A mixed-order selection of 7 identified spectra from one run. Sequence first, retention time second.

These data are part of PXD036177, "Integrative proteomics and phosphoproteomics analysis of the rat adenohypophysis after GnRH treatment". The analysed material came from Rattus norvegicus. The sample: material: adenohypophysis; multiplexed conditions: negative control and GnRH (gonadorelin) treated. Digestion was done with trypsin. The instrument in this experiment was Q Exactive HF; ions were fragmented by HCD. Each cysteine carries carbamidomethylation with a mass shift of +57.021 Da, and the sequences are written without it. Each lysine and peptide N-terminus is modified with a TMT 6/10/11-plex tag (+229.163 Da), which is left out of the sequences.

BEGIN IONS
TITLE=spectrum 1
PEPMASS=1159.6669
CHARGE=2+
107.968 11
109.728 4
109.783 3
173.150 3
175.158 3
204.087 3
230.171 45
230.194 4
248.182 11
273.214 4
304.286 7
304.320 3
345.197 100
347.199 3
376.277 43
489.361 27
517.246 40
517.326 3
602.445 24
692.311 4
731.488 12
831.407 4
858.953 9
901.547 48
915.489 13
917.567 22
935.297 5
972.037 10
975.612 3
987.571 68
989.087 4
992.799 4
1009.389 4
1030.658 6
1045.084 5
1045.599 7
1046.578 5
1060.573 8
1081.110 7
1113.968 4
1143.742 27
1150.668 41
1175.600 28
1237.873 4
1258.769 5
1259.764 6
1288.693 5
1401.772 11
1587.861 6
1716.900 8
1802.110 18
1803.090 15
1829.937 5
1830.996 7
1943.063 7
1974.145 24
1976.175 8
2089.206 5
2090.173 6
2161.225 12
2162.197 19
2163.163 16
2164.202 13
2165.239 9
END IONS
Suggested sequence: N[+0.9840]GDGKEDLIWEILK (confidence 99%)
Marked peaks:
m/z 230.17: cleaved tag
m/z 345.20: b1
m/z 376.28: y1
m/z 489.36: y2
m/z 517.25: b3
m/z 602.45: y3
m/z 731.49: y4
m/z 858.95: b11^2
m/z 901.55: y11^2
m/z 915.49: b12^2
m/z 917.57: y5
m/z 972.04: b13^2
m/z 987.57: y13^2
m/z 1030.66: y6
m/z 1060.57: b6
m/z 1143.74: y7
m/z 1150.67: precursor-H2O^2
m/z 1175.60: b7
m/z 1258.77: y8
m/z 1259.76: y8 isotope
m/z 1288.69: b8
m/z 1401.77: b9
m/z 1587.86: b10
m/z 1716.90: b11
m/z 1802.11: y11
m/z 1943.06: b13
m/z 1974.15: y13
RT: 52.5 min

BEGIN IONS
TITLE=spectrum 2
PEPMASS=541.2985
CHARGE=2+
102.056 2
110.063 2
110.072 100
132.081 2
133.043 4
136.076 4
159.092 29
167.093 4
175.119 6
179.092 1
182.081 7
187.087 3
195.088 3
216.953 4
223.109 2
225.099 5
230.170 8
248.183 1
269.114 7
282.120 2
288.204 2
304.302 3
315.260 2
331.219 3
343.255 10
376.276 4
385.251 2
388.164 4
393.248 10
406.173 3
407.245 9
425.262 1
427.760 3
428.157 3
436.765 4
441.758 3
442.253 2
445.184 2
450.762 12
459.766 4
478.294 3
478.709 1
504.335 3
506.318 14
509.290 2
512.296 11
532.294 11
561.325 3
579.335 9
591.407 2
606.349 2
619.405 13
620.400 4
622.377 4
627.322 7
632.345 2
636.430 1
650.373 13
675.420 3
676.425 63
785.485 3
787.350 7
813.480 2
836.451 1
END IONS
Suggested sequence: LYLGHSY (confidence 95%)
Marked peaks:
m/z 110.07: H immonium
m/z 136.08: Y immonium
m/z 167.09: internal GH-CO
m/z 182.08: y1
m/z 195.09: internal GH
m/z 225.10: internal HS
m/z 230.17: cleaved tag
m/z 269.11: y2
m/z 282.12: internal GHS
m/z 315.26: a1
m/z 343.26: b1
m/z 388.16: y3-H2O
m/z 406.17: y3
m/z 407.25: b5^2
m/z 441.76: b6-H2O^2
m/z 445.18: y4-H2O
m/z 450.76: b6^2
m/z 506.32: b2
m/z 532.29: precursor-H2O^2
m/z 591.41: a3
m/z 619.41: b3
m/z 676.43: b4
m/z 785.49: a5
m/z 813.48: b5
RT: 34.8 min

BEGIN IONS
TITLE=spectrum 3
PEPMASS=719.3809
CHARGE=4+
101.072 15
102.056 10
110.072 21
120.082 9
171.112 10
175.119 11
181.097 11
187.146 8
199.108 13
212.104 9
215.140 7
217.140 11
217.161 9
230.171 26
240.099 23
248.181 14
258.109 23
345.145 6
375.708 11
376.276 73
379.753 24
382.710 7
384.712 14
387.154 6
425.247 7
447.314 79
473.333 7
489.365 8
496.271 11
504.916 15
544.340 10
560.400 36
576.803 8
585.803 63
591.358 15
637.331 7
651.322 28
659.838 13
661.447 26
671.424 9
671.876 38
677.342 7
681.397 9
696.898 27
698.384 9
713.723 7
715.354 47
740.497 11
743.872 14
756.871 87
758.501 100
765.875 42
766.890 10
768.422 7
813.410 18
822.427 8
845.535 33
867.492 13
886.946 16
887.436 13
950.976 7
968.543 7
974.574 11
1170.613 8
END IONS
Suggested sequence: GGISHSVTSDMQTIEQESPTLAK (confidence 99%)
Marked peaks:
m/z 101.07: Q immonium
m/z 102.06: E immonium
m/z 110.07: H immonium
m/z 171.11: internal GI
m/z 181.10: internal PT-H2O
m/z 187.15: internal TI-CO
m/z 199.11: internal PT
m/z 215.14: internal TI
m/z 230.17: cleaved tag
m/z 240.10: internal EQ-H2O
m/z 258.11: internal EQ
m/z 345.15: internal QES
m/z 375.71: b6-H2O^2
m/z 376.28: y1
m/z 379.75: y5^2
m/z 384.71: b6^2
m/z 387.15: internal EQE
m/z 425.25: b7-H2O^2
m/z 447.31: y2
m/z 544.34: b4
m/z 560.40: y3
m/z 576.80: b10-H2O^2
m/z 585.80: b10^2
m/z 651.32: b11^2
m/z 661.45: y4
m/z 681.40: b5
m/z 715.35: b12^2
m/z 740.50: y5-H2O
m/z 756.87: b13-H2O^2
m/z 758.50: y5
m/z 765.88: b13^2
m/z 768.42: b6
m/z 813.41: b14-H2O^2
m/z 822.43: b14^2
m/z 845.54: y6
m/z 867.49: b7
m/z 886.95: b15^2
m/z 950.98: b16^2
m/z 968.54: b8
m/z 974.57: y7
m/z 1170.61: b10
RT: 43.0 min

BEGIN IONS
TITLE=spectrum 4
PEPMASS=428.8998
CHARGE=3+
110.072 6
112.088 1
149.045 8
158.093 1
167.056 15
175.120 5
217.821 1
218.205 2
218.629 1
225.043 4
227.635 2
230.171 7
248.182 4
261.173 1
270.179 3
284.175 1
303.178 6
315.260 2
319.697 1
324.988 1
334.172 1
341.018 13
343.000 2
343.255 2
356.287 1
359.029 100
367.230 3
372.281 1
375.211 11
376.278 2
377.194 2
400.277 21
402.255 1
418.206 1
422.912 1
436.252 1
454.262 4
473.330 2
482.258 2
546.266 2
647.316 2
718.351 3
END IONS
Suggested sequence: HSLATQN[+0.9840]QR (confidence 95%)
Marked peaks:
m/z 110.07: H immonium
m/z 112.09: R-NH3 immonium
m/z 158.09: y1-NH3
m/z 175.12: y1
m/z 218.63: b2-H2O^2
m/z 227.64: b2^2
m/z 230.17: cleaved tag
m/z 284.18: b3^2
m/z 303.18: y2
m/z 319.70: b4^2
m/z 367.23: b1
m/z 418.21: y3
m/z 436.25: b2-H2O
m/z 454.26: b2
m/z 546.27: y4
m/z 647.32: y5
m/z 718.35: y6
RT: 7.8 min

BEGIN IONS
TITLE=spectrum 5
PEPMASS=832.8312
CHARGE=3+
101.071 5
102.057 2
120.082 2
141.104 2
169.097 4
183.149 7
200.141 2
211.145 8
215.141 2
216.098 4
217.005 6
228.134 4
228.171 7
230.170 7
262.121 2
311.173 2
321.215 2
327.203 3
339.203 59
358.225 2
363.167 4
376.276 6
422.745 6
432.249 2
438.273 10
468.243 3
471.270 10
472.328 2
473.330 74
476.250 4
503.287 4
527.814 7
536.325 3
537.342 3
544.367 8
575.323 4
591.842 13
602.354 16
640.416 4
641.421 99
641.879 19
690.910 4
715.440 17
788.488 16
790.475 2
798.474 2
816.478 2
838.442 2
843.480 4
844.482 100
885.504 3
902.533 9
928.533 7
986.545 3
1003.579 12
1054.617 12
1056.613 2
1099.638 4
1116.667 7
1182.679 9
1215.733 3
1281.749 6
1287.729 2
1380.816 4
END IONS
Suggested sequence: AMAVLEPLQVVITNFPAPK (confidence 99%)
Marked peaks:
m/z 101.07: Q immonium
m/z 102.06: E immonium
m/z 120.08: F immonium
m/z 141.10: internal PA-CO
m/z 169.10: internal PA
m/z 183.15: internal PL-CO
m/z 200.14: internal QV-CO
m/z 211.15: internal PL
m/z 215.14: internal IT
m/z 216.10: internal TN
m/z 228.13: internal QV
m/z 230.17: cleaved tag
m/z 262.12: internal NF
m/z 321.22: y4^2
m/z 327.20: internal QVV
m/z 339.20: internal PLQ
m/z 363.17: internal TNF
m/z 376.28: y1
m/z 432.25: b2
m/z 438.27: internal PLQV
m/z 468.24: internal EPLQ
m/z 473.33: y2
m/z 476.25: internal ITNF
m/z 503.29: b3
m/z 537.34: internal PLQVV
m/z 544.37: y3
m/z 602.35: b4
m/z 641.42: y4
m/z 715.44: b5
m/z 788.49: y5
m/z 844.48: b6
m/z 885.50: y6-NH3
m/z 902.53: y6
m/z 986.55: y7-NH3
m/z 1003.58: y7
m/z 1054.62: b8
m/z 1099.64: y8-NH3
m/z 1116.67: y8
m/z 1182.68: b9
m/z 1215.73: y9
m/z 1281.75: b10
m/z 1380.82: b11
RT: 56.8 min

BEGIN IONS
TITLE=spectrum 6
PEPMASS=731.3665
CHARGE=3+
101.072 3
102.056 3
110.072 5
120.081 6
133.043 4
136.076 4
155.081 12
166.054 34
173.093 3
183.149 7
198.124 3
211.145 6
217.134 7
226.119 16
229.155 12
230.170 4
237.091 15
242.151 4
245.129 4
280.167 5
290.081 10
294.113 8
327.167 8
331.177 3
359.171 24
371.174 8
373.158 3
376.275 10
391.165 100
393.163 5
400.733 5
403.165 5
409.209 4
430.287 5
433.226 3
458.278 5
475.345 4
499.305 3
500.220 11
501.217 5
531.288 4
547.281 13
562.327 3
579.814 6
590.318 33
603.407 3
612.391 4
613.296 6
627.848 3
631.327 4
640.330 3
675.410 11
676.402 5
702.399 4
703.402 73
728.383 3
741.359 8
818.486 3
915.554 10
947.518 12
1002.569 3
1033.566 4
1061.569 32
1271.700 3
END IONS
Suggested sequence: SLCIPFNPLCELQPGAM[+15.9949] (confidence 99%)
Marked peaks:
m/z 101.07: Q immonium
m/z 102.06: E immonium
m/z 120.08: F immonium
m/z 133.04: C(cam) immonium
m/z 155.08: internal PG
m/z 166.05: y1
m/z 173.09: y2-CH4SO
m/z 183.15: internal IP-CO
m/z 198.12: internal QP-CO
m/z 211.15: internal IP
m/z 217.13: internal PF-CO
m/z 226.12: internal QP
m/z 230.17: cleaved tag
m/z 237.09: y2
m/z 242.15: internal LQ
m/z 245.13: internal PF
m/z 290.08: internal CE
m/z 294.11: y3
m/z 327.17: y4-CH4SO
m/z 359.17: internal PFN
m/z 371.17: internal CIP
m/z 391.17: y4
m/z 403.17: internal LCE
m/z 430.29: b2
m/z 500.22: internal PLCE
m/z 562.33: a3
m/z 590.32: b3
m/z 675.41: a4
m/z 703.40: b4
m/z 741.36: internal PLCELQ
m/z 947.52: b6
m/z 1033.57: a7
m/z 1061.57: b7
m/z 1271.70: b9
RT: 56.4 min

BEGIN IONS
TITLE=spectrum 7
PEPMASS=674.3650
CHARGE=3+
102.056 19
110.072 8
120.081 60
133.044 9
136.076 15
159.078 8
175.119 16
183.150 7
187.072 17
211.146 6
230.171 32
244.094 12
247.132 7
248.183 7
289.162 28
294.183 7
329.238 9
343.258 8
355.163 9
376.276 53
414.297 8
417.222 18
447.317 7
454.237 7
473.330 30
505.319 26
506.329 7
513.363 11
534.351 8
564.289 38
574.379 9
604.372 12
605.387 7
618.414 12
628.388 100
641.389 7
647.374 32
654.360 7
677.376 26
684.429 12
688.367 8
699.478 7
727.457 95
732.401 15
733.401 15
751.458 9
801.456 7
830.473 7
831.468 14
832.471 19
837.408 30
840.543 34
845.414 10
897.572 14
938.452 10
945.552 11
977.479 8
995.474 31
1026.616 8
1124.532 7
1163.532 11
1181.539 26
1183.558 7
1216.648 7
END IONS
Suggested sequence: VALDVLGEGTCLFQGGR (confidence 99%)
Marked peaks:
m/z 102.06: E immonium
m/z 120.08: F immonium
m/z 133.04: C(cam) immonium
m/z 159.08: internal GT
m/z 175.12: y1
m/z 187.07: internal GE
m/z 230.17: cleaved tag
m/z 244.09: internal GEG
m/z 289.16: y3
m/z 329.24: b1
m/z 417.22: y4
m/z 513.36: b3
m/z 564.29: y5
m/z 628.39: b4
m/z 677.38: y6
m/z 727.46: b5
m/z 837.41: y7
m/z 840.54: b6
m/z 897.57: b7
m/z 938.45: y8
m/z 977.48: y9-H2O
m/z 995.47: y9
m/z 1026.62: b8
m/z 1124.53: y10
m/z 1163.53: y11-H2O
m/z 1181.54: y11
RT: 51.1 min